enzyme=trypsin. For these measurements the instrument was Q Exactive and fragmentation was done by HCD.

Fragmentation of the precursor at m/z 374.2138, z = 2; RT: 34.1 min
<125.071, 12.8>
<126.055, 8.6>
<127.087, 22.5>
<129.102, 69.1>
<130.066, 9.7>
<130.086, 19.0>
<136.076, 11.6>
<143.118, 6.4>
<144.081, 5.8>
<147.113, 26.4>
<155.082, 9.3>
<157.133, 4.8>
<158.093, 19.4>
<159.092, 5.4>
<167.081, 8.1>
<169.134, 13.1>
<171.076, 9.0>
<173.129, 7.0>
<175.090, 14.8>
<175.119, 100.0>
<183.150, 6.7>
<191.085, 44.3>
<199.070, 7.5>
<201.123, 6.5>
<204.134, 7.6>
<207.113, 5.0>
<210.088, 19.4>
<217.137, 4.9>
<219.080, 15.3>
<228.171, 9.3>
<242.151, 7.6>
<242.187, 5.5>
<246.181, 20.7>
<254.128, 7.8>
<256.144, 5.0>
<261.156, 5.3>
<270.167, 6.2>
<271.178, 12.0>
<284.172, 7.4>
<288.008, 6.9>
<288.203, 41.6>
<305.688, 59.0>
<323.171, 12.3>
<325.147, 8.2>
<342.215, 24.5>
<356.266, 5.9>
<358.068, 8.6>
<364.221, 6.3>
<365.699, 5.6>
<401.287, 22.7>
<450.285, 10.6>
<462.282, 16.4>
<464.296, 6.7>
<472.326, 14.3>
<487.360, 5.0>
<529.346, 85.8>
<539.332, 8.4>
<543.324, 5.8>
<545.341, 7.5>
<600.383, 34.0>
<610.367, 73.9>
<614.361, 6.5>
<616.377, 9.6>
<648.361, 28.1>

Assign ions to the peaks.
ion	m/z
b2-CH4SO+	155.08
y1-NH3+	158.09
y1+	175.12
a2+	191.09
b2+	219.08
internal GAL	242.15
y2-NH3+	271.18
y2+	288.20
p-CH4SO++	342.22
p-NH3++	365.70
y3+	401.29
y4+	472.33
y5+	529.35
y6+	600.38

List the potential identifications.
M[Oxidation]AGALLR (prob. 0.99)